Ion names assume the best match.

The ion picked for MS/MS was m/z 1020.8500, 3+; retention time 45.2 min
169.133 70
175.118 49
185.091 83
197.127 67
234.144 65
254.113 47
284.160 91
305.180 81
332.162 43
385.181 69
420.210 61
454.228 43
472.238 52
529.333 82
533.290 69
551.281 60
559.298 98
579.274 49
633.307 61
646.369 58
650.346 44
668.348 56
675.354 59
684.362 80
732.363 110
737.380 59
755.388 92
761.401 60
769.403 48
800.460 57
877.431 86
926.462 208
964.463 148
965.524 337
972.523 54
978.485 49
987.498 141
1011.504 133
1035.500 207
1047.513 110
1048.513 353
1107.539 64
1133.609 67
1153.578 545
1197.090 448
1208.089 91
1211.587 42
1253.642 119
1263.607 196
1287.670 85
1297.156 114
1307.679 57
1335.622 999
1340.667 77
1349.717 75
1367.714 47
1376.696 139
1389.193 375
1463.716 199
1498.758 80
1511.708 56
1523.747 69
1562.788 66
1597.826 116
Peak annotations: y2 (234.14); y3 (305.18); y4 (420.21); y5 (533.29); y6 (646.37); y7 (761.40); y10 (1107.54); y12 (1335.62); y13 (1463.72); y13++ (732.36); y14 (1562.79); y17++ (964.46); y19++ (1048.51); y21++ (1153.58); y22++ (1197.09); y23++ (1253.64); y24++ (1297.16); y25++ (1340.67); y26++ (1389.19); y26+++ (926.46); b2 (197.13); b3 (284.16); b7 (668.35); b8 (755.39); b10 (965.52); b12 (1133.61); b14 (1367.71); b15 (1498.76); b16 (1597.83); b23++ (1208.09); b7-H2O (650.35); b8-H2O (737.38); b14-H2O (1349.72); a2 (169.13); internal PS (185.09); internal PSSLS (472.24); internal PAFSMV (633.31)
Suggested sequence: VPSPSSLSPLPAFSMVKPMNMTDILDASK (confident)
Mods: none; Elemental formula: C135H222N32O42S3; Calculated monoisotopic mass: 3059.5382 Da; Intensity explained: 72%; Source protein: Vacuolar-sorting protein BRO1 (BRO1, F4HXZ1); Position in protein: 334-362; Species: Arabidopsis thaliana

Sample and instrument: The sample analysed here came from Arabidopsis thaliana. Peptides were generated by digestion with trypsin.